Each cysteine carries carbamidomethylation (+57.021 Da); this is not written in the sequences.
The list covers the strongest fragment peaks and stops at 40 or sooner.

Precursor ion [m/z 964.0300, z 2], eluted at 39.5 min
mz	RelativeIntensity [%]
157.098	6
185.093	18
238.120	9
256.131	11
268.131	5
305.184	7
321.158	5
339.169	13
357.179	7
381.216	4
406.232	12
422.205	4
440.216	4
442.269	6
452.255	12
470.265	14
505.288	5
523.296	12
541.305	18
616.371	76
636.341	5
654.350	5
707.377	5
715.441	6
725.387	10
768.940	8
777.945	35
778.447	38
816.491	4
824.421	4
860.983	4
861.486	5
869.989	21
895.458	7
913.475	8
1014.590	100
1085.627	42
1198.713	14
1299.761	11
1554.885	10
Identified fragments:
ion	m/z
internal SP-CO	157.098
internal SP	185.093
internal PGT-H2O	238.120
internal PGT	256.131
b3-H2O	268.131
y3	305.184
internal PSPG	339.169
internal PGTT	357.179
y4	406.232
internal PSPGT	440.216
internal PGTTL	470.265
internal PGTTLA	541.305
y6	616.371
y7	715.441
y16-H2O 2+	768.940
y16 2+	777.945
y16 2+ isotope	778.447
y8	816.491
b9-H2O	824.421
y18-H2O 2+	860.983
y18-H2O 2+ isotope	861.486
y18 2+	869.989
b10-H2O	895.458
b10	913.475
y10	1014.590
y11	1085.627
y12	1198.713
y13	1299.761
y16	1554.885
Best candidate: TSPSPGTTLAPTTVPITSAK
Assignment confidence: 99%
Precursor error: +7.5 ppm; Share of listed intensity explained: 87%; Cleavages seen: 11 of 19; From protein: Beta-crystallin B1 (CRYBB1, P53674); Protein positions: 31-50; Residues the ladder does not order: T1-S2, P3-S4, P5-T7, P11-T12, P15-I16, S18-K20

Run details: The sample comes from Homo sapiens. How were the ions fragmented? By HCD.